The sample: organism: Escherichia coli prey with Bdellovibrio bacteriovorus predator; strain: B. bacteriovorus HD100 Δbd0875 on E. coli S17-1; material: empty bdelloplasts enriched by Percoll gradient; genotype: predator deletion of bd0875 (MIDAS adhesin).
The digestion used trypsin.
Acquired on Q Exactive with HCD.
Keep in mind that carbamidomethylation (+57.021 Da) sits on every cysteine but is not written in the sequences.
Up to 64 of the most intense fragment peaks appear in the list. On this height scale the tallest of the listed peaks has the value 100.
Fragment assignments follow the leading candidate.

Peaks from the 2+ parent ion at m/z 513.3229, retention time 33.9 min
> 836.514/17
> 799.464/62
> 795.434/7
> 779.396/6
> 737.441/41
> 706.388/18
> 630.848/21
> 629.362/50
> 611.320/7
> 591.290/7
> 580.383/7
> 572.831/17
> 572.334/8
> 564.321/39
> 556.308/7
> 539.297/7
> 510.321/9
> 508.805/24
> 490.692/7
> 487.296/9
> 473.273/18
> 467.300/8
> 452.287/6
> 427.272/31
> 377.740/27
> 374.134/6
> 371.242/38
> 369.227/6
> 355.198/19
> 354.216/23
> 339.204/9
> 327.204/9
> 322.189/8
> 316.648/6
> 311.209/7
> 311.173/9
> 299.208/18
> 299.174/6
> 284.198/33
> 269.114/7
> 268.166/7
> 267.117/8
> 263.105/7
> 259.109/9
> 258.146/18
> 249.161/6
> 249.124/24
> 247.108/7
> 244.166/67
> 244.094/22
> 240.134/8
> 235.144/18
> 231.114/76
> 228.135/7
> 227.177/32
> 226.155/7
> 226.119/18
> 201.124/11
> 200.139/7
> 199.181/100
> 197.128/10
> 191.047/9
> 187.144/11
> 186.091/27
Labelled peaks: 244.166 y2; 473.273 y4; 572.334 y5; 629.362 y6; 799.464 y8; 227.177 b2; 284.198 b3; 226.155 y2-H2O; 354.216 y3-H2O; 355.198 y3-NH3; 199.181 a2; 228.135 int GLG; 240.134 int GVT-H2O; 258.146 int GVT; 327.204 int GLGV
Leading candidate: LLGLGVTQPK (99%)
Modifications: none
Formula: C47H84N12O13
Error: +3.1 ppm
Bond coverage: 6 of 9
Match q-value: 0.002
Precursor neutral mass: 1024.631 Da
Cleavage: one end was not made by the enzyme